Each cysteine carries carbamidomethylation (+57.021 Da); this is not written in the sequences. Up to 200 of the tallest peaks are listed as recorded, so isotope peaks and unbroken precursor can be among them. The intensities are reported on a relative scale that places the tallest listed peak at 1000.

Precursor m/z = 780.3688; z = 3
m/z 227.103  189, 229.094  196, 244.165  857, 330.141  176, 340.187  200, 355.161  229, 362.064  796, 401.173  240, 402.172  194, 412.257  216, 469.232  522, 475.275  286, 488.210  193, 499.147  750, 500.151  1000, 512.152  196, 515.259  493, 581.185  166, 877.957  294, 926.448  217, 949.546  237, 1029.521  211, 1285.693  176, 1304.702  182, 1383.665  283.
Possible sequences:
- SANNTPELEPGAEPPQKS(+79.97)PAPK (prob. 60%)
- another sequence or form (prob. 40%)
Observed mass: 2338.085 Da
Assignments: 244.165 is y2 | 330.141 is int(NNT) | 340.187 is int(PEL) | 355.161 is int(EPGA) | 412.257 is y4 | 469.232 is int(PELE) | 488.210 is b5 | 515.259 is y9 2+ | 926.448 is y17 2+ | 1029.521 is y9 | 1285.693 is y13-H3PO4 | 1383.665 is y13

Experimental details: Sample origin: Caenorhabditis elegans. The study asks how C. elegans encodes a learned salt concentration, and seeks neuronal targets of the kinase PKC-1. Neuron-specific proteins were biotinylated by pan-neuronal TurboID and enriched with streptavidin. Total and phosphopeptide profiles were then compared between pkc-1 loss-of-function mutants and worms expressing gain-of-function pkc-1 pan-neuronally, in triplicate. The sample: material: whole animals, neuronal proteins labelled by TurboID; genotype: pkc-1(nj3) loss of function; pan-neuronal TurboID; time: young adult; extract: streptavidin-enriched proteins, phosphopeptides. The peptides come from proteins digested with trypsin. Acquired on Q Exactive HF with HCD.